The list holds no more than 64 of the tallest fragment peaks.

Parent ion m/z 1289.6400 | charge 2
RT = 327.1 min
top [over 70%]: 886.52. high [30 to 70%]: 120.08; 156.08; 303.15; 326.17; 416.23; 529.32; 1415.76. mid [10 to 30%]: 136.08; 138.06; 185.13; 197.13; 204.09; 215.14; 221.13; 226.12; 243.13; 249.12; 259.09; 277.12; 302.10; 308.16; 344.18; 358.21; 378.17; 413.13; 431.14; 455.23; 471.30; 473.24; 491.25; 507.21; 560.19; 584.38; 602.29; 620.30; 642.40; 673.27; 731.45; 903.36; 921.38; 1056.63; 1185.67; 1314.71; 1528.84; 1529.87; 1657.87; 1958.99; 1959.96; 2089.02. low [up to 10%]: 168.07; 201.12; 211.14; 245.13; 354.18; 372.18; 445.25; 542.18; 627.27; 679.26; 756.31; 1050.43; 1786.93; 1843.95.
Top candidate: EITFEN(+0.98)GEELTEEGLPFLILFH
Conf.: high
PTMs: deamidation on N6
Precursor mass error: +5.0 ppm
Intensity explained: 77%
Source protein: Endoplasmic reticulum resident protein 44 (ERP44, Q9BS26)
Location: 247-268
Species: Homo sapiens
Observed mass: 2577.265 Da
Fragment ions: 120.08 imm(F), 156.08 y1, 211.14 int(LP), 215.14 a2, 221.13 int(TF-CO), 243.13 b2, 245.13 int(PF), 249.12 int(TF), 259.09 int(EE), 277.12 int(FE), 302.10 int(EN(+0.98)G), 303.15 y2, 326.17 b3-H2O, 344.18 b3, 358.21 int(LPF), 378.17 int(TFE), 416.23 y3, 431.14 int(EN(+0.98)GE), 471.30 int(LPFL), 473.24 b4-H2O, 491.25 b4, 529.32 y4, 584.38 int(PFLIL), 602.29 b5-H2O, 620.30 b5, 642.40 y5, 731.45 int(PFLILF), 886.52 y7, 903.36 b8-H2O, 921.38 b8, 1050.43 b9, 1056.63 y9, 1185.67 y10, 1314.71 y11, 1415.76 y12, 1528.84 y13, 1657.87 y14, 1786.93 y15, 1843.95 y16, 1958.99 y17

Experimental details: The sample was prepared from Homo sapiens. The sample: material: cells. The technique used to fragment the peptides was HCD.